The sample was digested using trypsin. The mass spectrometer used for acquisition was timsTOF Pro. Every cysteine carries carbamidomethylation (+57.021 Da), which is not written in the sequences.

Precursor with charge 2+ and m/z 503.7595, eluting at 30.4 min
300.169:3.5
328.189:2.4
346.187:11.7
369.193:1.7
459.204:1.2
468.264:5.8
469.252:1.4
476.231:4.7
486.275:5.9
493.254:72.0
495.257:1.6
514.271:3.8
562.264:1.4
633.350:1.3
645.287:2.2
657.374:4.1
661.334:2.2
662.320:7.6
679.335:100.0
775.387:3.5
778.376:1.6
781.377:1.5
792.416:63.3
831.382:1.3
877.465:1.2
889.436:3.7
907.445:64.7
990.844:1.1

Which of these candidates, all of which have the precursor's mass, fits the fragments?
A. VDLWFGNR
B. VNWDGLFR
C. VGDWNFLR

Which one? A, VDLWFGNR.

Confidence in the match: confident
Assigned peaks: {"328.189": "b3", "346.187": "y3", "476.231": "y4-NH3", "486.275": "a4", "493.254": "y4", "495.257": "p-NH3^2", "514.271": "b4", "661.334": "b5", "662.320": "y5-NH3", "679.335": "y5", "775.387": "y6-NH3", "792.416": "y6", "889.436": "y7-H2O", "907.445": "y7"}